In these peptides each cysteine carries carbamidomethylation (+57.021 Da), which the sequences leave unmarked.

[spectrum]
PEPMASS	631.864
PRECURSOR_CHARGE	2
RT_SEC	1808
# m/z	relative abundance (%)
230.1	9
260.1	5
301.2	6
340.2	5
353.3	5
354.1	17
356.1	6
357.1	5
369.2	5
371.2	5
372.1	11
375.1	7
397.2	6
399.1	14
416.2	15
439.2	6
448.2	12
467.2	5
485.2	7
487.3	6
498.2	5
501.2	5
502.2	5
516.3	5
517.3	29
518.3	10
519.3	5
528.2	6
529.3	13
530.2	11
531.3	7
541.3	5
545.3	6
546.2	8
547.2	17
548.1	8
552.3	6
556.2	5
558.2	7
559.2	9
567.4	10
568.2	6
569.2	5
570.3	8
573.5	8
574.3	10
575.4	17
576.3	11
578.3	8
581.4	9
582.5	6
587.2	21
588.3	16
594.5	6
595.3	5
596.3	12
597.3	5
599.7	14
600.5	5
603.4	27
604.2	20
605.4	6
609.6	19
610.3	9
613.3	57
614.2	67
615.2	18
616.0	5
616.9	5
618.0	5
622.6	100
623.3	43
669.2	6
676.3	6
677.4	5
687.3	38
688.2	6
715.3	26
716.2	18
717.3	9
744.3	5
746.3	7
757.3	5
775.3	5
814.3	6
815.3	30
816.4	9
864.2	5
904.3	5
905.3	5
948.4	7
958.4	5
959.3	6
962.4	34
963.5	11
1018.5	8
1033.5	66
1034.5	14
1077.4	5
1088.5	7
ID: TKAFQGLTQLR 0.99
Matched intensity: 40% | Bond coverage: 8 of 10 | Residues the ladder does not order: G6-L7, Q9-L10
Marked peaks: 230.1: b2, 301.2: b3, 399.1: y3-NH3 or y7-H2O^2, 416.2: y3, 448.2: b4, 517.3: y4 or y9^2, 558.2: b5-H2O, 559.2: b5-NH3, 581.4: y10^2, 613.3: y5-NH3, 622.6: precursor-H2O^2, 687.3: y6, 688.2: y6 M+1, 746.3: b7, 815.3: y7, 816.4: y7 M+1, 958.4: b9-NH3, 962.4: y8, 963.5: y8 M+1, 1033.5: y9, 1034.5: y9 M+1, 1088.5: b10

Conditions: The mass spectrometer used was Orbitrap Fusion ETD, with CID as the fragmentation method. Fragment m/z values are accurate only to about 0.5. The peptides are synthetic standards.